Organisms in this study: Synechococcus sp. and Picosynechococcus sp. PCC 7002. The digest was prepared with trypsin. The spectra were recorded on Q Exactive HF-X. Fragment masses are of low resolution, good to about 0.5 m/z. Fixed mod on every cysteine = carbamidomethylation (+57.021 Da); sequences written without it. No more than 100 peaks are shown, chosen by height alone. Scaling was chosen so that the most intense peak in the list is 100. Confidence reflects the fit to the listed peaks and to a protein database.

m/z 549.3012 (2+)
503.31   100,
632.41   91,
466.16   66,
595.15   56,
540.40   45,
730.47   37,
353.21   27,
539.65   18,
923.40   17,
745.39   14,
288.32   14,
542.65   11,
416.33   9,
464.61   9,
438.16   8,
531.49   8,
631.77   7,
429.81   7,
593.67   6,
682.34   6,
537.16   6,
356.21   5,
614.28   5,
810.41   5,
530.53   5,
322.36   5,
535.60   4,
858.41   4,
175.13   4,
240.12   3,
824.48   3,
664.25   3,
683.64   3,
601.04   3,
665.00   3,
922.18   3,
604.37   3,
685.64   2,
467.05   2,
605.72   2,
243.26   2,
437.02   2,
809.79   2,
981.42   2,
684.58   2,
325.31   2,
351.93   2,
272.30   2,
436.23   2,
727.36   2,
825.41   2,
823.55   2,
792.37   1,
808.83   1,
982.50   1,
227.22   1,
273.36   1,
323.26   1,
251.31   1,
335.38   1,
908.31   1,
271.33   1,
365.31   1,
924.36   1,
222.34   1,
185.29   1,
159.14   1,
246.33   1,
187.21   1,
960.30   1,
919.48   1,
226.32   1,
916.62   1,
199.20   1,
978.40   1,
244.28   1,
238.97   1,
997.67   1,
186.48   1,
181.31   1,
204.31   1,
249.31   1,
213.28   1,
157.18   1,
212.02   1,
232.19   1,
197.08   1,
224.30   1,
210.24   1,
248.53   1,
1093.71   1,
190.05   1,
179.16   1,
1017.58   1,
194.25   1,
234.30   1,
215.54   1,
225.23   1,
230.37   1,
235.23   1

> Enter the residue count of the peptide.
9 residues long.

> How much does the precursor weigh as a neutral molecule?
1096.588 Da, i.e. (m/z − 1.00728) × 2.

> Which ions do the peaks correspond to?
175.13,y(1) +R
288.32,y(2) +L
416.33,y(3) +Q
503.31,y(4) +S
632.41,y(5) +E
745.39,y(6) +L
858.41,y(7) +L
429.81,y(7)^2
240.12,b(2) +[Gln->pyro-Glu]-QQ
353.21,b(3) +L
466.16,b(4) +L
595.15,b(5) +E
682.34,b(6) +S
810.41,b(7) +Q
923.40,b(8) +L
614.28,y(5)-H2O
664.25,b(6)-H2O
325.31,a(3)
438.16,a(4)
540.40,precursor-H2O^2
467.05,b(4) iso1
924.36,b(8) iso1

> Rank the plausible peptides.
[Gln->pyro-Glu]-QQLLESQLR
Posterior probability: 99%

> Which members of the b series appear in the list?
b2, b3, b4, b5, b6, b7 and b8.

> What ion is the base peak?
Peak m/z 503.31 -> y(4): the last 4 residues (SQLR), charge 1+.